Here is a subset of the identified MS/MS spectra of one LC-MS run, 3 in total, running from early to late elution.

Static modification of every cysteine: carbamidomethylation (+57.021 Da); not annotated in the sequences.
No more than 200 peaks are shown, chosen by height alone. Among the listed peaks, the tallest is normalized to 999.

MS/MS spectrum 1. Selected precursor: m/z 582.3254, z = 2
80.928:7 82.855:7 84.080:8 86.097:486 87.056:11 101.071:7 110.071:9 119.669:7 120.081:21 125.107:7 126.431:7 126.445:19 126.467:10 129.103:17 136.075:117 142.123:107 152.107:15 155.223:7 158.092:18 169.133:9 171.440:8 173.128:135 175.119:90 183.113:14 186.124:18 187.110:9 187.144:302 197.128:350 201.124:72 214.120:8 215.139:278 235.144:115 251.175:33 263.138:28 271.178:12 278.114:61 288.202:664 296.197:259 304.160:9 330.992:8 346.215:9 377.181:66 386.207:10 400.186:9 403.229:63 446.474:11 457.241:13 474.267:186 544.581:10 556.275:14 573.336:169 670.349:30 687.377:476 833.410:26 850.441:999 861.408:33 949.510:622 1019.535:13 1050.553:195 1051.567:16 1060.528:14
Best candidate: ITVYNVADLR - secure
Error: +1.4 ppm
Share of listed intensity explained: 93%
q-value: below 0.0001
Peak labels:
* 175.119 = y(1)
* 288.202 = y(2)
* 403.229 = y(3)
* 474.267 = y(4)
* 573.336 = y(5)
* 687.377 = y(6)
* 850.441 = y(7)
* 949.510 = y(8)
* 1050.553 = y(9)
* 215.139 = b(2)
* 158.092 = y(1)-NH3
* 271.178 = y(2)-NH3
* 386.207 = y(3)-NH3
* 457.241 = y(4)-NH3
* 670.349 = y(6)-NH3
* 833.410 = y(7)-NH3
* 197.128 = b(2)-H2O
* 296.197 = b(3)-H2O
* 187.144 = a(2)
* 173.128 = internal TV-CO
* 183.113 = internal TV-H2O
* 186.124 = internal NV-CO
* 201.124 = internal TV
* 214.120 = internal NV
* 235.144 = internal VY-CO
* 263.138 = internal VY
* 278.114 = internal YN
* 377.181 = internal VYN
* 400.186 = internal NVAD
* 86.097 = Imm-L/I
* 87.056 = Imm-N
* 136.075 = Imm-Y

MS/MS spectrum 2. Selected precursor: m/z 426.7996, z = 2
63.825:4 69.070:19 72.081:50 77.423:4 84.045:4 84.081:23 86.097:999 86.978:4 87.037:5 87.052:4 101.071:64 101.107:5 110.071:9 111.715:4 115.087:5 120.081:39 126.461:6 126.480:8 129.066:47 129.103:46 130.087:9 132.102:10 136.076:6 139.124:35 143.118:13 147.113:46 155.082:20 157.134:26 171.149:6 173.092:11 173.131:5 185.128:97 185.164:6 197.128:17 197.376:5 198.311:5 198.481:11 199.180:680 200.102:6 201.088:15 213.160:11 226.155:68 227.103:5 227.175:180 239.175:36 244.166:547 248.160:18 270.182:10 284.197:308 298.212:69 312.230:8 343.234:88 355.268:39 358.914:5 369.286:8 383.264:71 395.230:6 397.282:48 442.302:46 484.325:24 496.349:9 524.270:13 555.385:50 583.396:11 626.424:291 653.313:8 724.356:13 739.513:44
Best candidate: IIALVVPK - secure
Error: +0.3 ppm
Share of listed intensity explained: 87%
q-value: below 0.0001
Peak labels:
* 147.113 = y(1)
* 244.166 = y(2)
* 343.234 = y(3)
* 442.302 = y(4)
* 555.385 = y(5)
* 626.424 = y(6)
* 739.513 = y(7)
* 227.175 = b(2)
* 298.212 = b(3)
* 129.103 = y(1)-H2O
* 130.087 = y(1)-NH3
* 226.155 = y(2)-H2O
* 199.180 = a(2)
* 157.134 = internal IA-CO
* 185.128 = internal IA
* 185.164 = internal LV-CO
* 197.128 = internal VP
* 213.160 = internal LV
* 284.197 = internal ALV
* 312.230 = internal LVV
* 383.264 = internal ALVV
* 397.282 = internal IALV
* 72.081 = Imm-V
* 84.081 = Imm-K-NH3
* 86.097 = Imm-L/I
* 101.107 = Imm-K

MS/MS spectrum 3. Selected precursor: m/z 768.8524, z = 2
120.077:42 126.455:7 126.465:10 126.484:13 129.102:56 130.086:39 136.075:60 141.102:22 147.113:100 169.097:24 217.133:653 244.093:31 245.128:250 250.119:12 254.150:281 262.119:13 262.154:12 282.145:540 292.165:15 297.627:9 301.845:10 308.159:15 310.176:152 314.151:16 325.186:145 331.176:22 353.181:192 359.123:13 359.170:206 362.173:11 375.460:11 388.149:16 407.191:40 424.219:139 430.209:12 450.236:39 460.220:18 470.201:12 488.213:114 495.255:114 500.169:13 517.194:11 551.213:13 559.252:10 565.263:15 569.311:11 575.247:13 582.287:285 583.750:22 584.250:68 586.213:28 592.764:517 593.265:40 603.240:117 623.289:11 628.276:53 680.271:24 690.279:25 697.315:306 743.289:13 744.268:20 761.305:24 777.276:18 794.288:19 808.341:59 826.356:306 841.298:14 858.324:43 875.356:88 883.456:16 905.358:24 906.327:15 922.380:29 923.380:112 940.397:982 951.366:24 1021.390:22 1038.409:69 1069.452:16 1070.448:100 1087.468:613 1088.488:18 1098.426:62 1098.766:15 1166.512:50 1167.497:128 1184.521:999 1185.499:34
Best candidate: (pyro)-QGLAPFNEDSANYK - secure
Error: +0.7 ppm
Share of listed intensity explained: 89%
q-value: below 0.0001
Peak labels:
* 147.113 = y(1)
* 310.176 = y(2)
* 424.219 = y(3)
* 495.255 = y(4)
* 582.287 = y(5)
* 697.315 = y(6)
* 826.356 = y(7)
* 940.397 = y(8)
* 1087.468 = y(9)
* 1184.521 = y(10)
* 592.764 = y(10)++
* 628.276 = y(11)++
* 282.145 = b(3)
* 353.181 = b(4)
* 450.236 = b(5)
* 129.102 = y(1)-H2O
* 130.086 = y(1)-NH3
* 292.165 = y(2)-H2O
* 407.191 = y(3)-NH3
* 565.263 = y(5)-NH3
* 808.341 = y(7)-H2O
* 923.380 = y(8)-NH3
* 1069.452 = y(9)-H2O
* 1070.448 = y(9)-NH3
* 1166.512 = y(10)-H2O
* 1167.497 = y(10)-NH3
* 584.250 = y(10)-NH3++
* 254.150 = a(3)
* 325.186 = a(4)
* 141.102 = internal AP-CO
* 169.097 = internal AP
* 217.133 = internal PF-CO
* 244.093 = internal NE
* 245.128 = internal PF
* 262.119 = internal FN
* 359.170 = internal PFN
* 388.149 = internal DSAN
* 430.209 = internal APFN
* 488.213 = internal PFNE
* 603.240 = internal PFNED
* 136.075 = Imm-Y
* 593.265 = y(10)++ iso1

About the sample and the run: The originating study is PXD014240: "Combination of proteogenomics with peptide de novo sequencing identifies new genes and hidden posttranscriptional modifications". This sample is of Sordaria macrospora origin. The sample: strain: R19027 (wild type); genotype: wild type; genome: PRJNA391581; material: mycelium; time: 7 days; medium: BMM liquid medium; method: trypsin digestion, pH 8. For digestion, trypsin was used.